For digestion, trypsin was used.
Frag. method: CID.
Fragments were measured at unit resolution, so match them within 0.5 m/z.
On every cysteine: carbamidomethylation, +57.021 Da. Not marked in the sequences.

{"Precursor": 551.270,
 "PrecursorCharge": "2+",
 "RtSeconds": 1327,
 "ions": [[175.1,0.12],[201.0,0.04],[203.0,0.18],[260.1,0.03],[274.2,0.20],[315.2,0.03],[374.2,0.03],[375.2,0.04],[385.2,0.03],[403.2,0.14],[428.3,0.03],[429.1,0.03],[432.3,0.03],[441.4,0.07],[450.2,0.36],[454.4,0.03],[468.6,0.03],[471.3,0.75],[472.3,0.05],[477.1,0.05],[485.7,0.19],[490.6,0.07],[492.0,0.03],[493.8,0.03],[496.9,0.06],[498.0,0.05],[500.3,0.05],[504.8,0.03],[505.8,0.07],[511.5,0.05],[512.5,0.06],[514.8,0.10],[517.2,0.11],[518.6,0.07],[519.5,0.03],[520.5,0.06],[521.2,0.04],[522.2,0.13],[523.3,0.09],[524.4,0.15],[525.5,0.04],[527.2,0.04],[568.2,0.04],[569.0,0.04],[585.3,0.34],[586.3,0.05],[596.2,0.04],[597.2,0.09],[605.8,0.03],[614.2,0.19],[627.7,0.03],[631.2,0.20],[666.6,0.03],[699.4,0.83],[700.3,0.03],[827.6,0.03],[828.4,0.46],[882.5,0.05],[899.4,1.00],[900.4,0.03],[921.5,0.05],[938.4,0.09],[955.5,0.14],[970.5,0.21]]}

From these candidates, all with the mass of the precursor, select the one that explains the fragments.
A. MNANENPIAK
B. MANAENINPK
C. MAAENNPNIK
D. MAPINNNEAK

C, MAAENNPNIK.

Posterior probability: 0.99
Peak identities: a2 (175.1), b2 (203.0), y2 (260.1), b3 (274.2), y3 (374.2), a4 (375.2), b4-H2O (385.2), b4 (403.2), y8^2 (450.2), y4 (471.3), y4 M+1 (472.3), y9^2 (485.7), b5 (517.2), y5 (585.3), y5 M+1 (586.3), b6-NH3 (614.2), b6 (631.2), y6 (699.4), y7 (828.4), y8-NH3 (882.5), y8 (899.4), y8 M+1 (900.4), b9-NH3 (938.4), b9 (955.5), y9 (970.5)